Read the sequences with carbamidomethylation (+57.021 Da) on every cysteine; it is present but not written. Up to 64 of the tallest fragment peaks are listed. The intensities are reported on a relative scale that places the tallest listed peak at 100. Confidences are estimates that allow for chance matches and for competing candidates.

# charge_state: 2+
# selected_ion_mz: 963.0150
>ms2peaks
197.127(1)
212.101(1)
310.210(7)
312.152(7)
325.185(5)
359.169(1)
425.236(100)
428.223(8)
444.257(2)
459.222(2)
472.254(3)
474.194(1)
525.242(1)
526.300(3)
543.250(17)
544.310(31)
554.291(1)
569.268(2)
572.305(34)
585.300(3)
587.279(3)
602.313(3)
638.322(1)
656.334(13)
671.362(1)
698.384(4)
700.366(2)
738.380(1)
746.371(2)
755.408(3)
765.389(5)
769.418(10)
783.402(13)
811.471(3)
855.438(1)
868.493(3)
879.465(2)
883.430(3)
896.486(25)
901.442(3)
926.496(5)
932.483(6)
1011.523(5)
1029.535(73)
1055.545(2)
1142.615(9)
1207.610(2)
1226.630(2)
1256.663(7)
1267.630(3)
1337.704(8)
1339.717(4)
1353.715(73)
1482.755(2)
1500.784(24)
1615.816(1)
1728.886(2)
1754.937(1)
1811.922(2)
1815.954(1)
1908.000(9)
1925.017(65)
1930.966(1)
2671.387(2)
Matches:
#1 (+26)-LGLDFPNLPYLIDGSHK: highly likely
Share of listed intensity explained: 88%
Cleavages seen: 12 of 16
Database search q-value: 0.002
Precursor neutral mass: 1924.015 Da
Residues whose order the peaks leave open: L1-G2, G14-K17
Fragment assignments: 428.223 y4; 543.250 y5; 656.334 y6; 769.418 y7; 932.483 y8; 1029.535 y9; 1142.615 y10; 1256.663 y11; 1353.715 y12; 1500.784 y13; 1615.816 y14; 1728.886 y15; 197.127 b2; 310.210 b3; 425.236 b4; 572.305 b5; 783.402 b7; 896.486 b8; 525.242 y5-H2O; 638.322 y6-H2O; 1011.523 y9-H2O; 1482.755 y13-H2O; 554.291 b5-H2O; 765.389 b7-H2O; 879.465 b8-NH3; 544.310 a5; 755.408 a7; 868.493 a8; 1925.017 precursor; 212.101 internal PN; 325.185 internal PNL; 359.169 internal FPN; 472.254 internal FPNL; 474.194 internal DFPN; 585.300 internal PNLPY; 602.313 internal PYLID; 698.384 internal PNLPYL

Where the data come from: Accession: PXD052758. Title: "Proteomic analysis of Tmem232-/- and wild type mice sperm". This one is from Mus musculus. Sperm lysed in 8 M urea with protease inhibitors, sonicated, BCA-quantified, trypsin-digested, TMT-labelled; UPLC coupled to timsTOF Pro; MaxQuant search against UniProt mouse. The sample: material: sperm from caudal epididymis; time: 8 weeks old; multiplexed genotypes: Tmem232 knockout and wild type. Enzymatic digestion was performed using trypsin. Acquisition instrument: timsTOF Pro. Peaks come from MaxQuant's processed lists, in which most multiply charged fragments are given as 1+.